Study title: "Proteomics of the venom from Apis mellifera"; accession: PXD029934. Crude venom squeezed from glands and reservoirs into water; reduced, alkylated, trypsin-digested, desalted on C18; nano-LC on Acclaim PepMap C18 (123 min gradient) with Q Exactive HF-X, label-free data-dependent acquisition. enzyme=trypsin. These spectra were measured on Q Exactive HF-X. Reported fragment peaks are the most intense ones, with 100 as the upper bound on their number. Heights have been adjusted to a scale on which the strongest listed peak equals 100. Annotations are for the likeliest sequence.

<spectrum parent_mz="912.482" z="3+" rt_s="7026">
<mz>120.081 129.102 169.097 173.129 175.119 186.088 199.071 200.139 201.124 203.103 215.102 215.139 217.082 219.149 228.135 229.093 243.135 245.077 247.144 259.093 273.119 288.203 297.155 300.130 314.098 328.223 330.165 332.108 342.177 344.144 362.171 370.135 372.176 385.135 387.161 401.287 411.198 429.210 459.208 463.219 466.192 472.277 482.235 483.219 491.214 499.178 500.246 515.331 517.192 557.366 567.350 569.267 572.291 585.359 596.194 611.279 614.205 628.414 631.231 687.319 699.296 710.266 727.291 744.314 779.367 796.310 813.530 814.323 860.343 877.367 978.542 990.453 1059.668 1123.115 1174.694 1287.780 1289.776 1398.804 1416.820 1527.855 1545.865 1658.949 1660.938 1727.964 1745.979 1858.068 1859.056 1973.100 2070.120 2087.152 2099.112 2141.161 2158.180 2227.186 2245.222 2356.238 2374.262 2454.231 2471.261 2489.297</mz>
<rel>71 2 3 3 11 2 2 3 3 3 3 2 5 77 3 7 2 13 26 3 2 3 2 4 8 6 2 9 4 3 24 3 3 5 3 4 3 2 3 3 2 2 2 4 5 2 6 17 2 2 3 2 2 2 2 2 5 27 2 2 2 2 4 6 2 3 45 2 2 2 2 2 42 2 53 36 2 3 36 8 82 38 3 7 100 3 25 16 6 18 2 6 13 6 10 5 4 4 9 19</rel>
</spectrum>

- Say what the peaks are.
  immonium F at 120.08; internal LS-28 at 173.13; y1 at 175.12; internal AN at 186.09; internal ES-18 at 199.07; internal NL-28 at 200.14; internal LS at 201.12; internal VD at 215.10; internal IE-28 at 215.14; internal ES at 217.08; a2 at 219.15; internal NL at 228.14; internal NN at 229.09; internal IE at 243.14; internal DE at 245.08; b2 at 247.14; internal EE at 259.09; internal SAN at 273.12; y2 at 288.20; internal ANN at 300.13; internal DES-18 at 314.10; internal SIE at 330.17; internal DES at 332.11; internal NNL at 342.18; internal VDE at 344.14; b3 at 362.17; internal IEE at 372.18; internal SANN at 387.16; y3 at 401.29; internal NNLS at 429.21; internal SIEE at 459.21; a4 at 463.22; b4 at 491.21; y4 at 515.33; y5 at 628.41; y6 at 813.53; b8-17 at 860.34; b8 at 877.37; y16-17^2+ at 978.54; b9 at 990.45; y8 at 1059.67; y19^2+ at 1123.12; y9 at 1174.69; y10 at 1287.78; y11-18 at 1398.80; y11 at 1416.82; y12-18 at 1527.86; y12 at 1545.87; y13 at 1658.95; y14-18 at 1727.96; y14 at 1745.98; y15 at 1859.06; y16 at 1973.10; y17-17 at 2070.12; y17 at 2087.15; y18-17 at 2141.16; y18 at 2158.18; y19 at 2245.22; y20-18 at 2356.24; y20 at 2374.26; y21-18 at 2471.26; y21 at 2489.30

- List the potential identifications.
  FVDESANNLSIEELDFVK(cam)LNLIR [90%]